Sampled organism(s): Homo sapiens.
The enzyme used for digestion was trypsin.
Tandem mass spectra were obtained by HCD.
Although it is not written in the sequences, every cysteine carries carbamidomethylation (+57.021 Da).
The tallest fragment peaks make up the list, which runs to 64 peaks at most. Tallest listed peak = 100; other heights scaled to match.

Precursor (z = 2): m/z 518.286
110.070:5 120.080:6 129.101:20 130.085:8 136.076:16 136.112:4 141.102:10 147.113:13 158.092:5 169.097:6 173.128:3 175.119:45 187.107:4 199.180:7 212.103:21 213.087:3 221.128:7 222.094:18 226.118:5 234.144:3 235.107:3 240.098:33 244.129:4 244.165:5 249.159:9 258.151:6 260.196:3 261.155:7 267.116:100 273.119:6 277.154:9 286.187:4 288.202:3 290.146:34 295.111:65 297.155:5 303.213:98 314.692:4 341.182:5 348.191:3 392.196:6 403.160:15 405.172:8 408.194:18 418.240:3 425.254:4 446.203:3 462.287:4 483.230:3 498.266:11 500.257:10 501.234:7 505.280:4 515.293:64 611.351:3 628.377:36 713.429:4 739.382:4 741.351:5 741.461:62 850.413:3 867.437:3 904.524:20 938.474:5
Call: MYLLPDKR
Assignment confidence: likely, 80%
Next best: MYLLPDRK, long shot, 5%
Fragment assignments (best match): {"267.116": "a2", "303.213": "y2", "295.111": "b2", "515.293": "y4", "741.461": "y6", "175.119": "y1", "628.377": "y5", "904.524": "y7", "408.194": "b3", "136.076": "immonium Y", "498.266": "y4-NH3", "249.159": "YL-CO internal", "277.154": "YL internal", "258.151": "y4++", "158.092": "y1-NH3", "341.182": "PDK internal", "314.692": "y5++", "286.187": "y2-NH3", "244.129": "DK internal", "213.087": "PD internal", "611.351": "y5-NH3", "418.240": "y3"}